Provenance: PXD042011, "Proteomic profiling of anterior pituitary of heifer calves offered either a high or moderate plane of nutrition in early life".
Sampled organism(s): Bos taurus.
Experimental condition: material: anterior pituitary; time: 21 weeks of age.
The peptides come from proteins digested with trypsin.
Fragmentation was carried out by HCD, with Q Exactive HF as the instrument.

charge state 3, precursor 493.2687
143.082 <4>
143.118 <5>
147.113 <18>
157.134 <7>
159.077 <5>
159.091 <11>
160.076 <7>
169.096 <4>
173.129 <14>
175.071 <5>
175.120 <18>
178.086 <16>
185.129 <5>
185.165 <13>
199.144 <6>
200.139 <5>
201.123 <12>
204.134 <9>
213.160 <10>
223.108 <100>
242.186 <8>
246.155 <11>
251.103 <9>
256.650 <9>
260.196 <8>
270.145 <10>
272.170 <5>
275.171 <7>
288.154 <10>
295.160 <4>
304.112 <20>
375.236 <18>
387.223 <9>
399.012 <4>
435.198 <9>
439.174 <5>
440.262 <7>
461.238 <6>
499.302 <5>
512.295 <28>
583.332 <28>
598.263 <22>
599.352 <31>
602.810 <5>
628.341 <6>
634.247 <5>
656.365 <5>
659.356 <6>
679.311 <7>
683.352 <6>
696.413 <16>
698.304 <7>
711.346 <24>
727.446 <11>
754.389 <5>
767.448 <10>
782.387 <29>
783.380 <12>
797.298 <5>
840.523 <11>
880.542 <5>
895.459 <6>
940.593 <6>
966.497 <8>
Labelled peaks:
175.120,y_1
256.650,y_4++
375.236,y_3
435.198,b_3
512.295,y_4
583.332,y_5
598.263,b_4
602.810,b_10++
683.352,a_5
696.413,y_6
711.346,b_5
754.389,a_6
767.448,y_7
782.387,b_6
880.542,y_8
895.459,b_7
966.497,b_8
Peptide: RDYYLALAHTVR 0.99
Modified residues: none | Formula: C67H104N20O18 | Theoretical neutral mass: 1476.7837 Da | Error: +0.4 ppm | Bond coverage: 9 of 11 | Protein match: Glycogen phosphorylase, brain form (PYGB, Q3B7M9) | Protein's organism: Bos taurus | Order taken from the database: R1-Y3